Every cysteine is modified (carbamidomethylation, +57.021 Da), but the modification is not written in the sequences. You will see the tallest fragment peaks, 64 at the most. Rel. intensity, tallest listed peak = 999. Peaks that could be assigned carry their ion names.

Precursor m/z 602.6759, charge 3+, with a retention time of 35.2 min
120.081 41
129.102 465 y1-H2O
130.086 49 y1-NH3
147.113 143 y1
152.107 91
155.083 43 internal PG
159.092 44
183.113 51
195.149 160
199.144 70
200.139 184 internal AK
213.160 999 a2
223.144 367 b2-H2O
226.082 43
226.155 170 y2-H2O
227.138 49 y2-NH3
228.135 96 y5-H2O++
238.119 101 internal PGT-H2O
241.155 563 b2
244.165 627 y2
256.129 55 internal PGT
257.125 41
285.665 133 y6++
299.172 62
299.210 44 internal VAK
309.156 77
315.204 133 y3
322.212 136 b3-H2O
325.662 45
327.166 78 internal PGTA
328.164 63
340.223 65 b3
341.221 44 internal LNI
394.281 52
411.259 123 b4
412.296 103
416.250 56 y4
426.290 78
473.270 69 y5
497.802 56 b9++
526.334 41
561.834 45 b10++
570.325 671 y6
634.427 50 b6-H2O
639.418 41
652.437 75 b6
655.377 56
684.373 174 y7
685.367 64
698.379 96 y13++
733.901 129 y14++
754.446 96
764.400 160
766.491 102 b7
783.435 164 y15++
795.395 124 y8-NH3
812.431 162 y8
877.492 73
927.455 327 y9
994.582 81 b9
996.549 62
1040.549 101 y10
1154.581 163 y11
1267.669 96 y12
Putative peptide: (+26)-LTVAKLNIDQNPGTAPK
Estimated confidence: 90%
Modifications: an acetaldehyde adduct on the N-terminus | Mass error: +0.6 ppm | Share of listed intensity explained: 82% | Protein match: Thioredoxin 1 (trxA, P0AA27) | Protein's organism: Escherichia coli | Observed mass: 1805.006 Da

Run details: The study covers Escherichia coli and Saccharomyces cerevisiae. Conditions of this sample: material: recombinant Trx-Pol32 RBM (aa 248-264) fusion protein expressed in E. coli; treatment: in vitro kinase reaction with TAP-tagged Cdc7. Protease used: trypsin. For these measurements the instrument was Orbitrap Exploris 480 and fragmentation was done by HCD.